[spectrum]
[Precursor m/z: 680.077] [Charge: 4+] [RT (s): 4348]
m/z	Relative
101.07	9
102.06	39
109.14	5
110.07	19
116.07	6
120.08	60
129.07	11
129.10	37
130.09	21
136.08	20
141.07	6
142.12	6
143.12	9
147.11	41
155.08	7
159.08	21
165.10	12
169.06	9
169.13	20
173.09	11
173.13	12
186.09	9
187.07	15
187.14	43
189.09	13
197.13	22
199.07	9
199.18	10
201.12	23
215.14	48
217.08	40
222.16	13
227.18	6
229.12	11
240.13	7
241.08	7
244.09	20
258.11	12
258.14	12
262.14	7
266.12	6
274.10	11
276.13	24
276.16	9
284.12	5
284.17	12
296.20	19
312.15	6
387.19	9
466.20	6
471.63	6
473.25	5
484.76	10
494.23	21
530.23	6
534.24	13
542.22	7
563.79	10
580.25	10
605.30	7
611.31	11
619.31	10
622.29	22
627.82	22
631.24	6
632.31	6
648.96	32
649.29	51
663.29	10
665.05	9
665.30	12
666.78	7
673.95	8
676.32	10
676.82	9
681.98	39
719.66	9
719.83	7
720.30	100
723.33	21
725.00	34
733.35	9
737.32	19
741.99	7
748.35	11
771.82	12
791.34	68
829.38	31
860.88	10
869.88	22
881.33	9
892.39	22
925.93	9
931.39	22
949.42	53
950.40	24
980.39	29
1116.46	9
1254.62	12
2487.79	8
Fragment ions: y1 +K 147.11, y2 +E 276.16, y4 +EE 534.24, y5 +E 663.29, y6 +G 720.30, y7 +A 791.34, y8 +T 892.39, y9 +G 949.42, y17^2 860.88, b2 +LT 215.14, b10^2 563.79, b12 +AG 1254.62, b12^2 627.82, y1-18 129.10, y1-17 130.09, y2-18 258.14, y3-18 387.19, y9-18^2 466.20, y10-18^2 530.23, y13-18^2 666.78, y14-18^2 723.33, b2-18 197.13, b3-18 296.20, b12-17^2 619.31, a2 187.14, int EAG 258.11, int SEG 274.10, int PKQEAG 611.31, imm Q 101.07, imm E 102.06
Candidates:
  LTVENSPKQEAGISEGQGTAGEEEEK - good
Modified residues: none; Elemental formula: C111H181N31O48; Calculated mass: 2716.2675 Da; Species: Homo sapiens; Neutral mass: 2716.279 Da; Order taken from the database: L1-T2, V3-Q9, A11-G12, I13-Q17

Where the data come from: Sample from Homo sapiens. Sample details: material: colorectal tissue, microdissected cells (FFPE); clinical group: adenoma. The proteins were cleaved with trypsin. The data were collected using HCD fragmentation.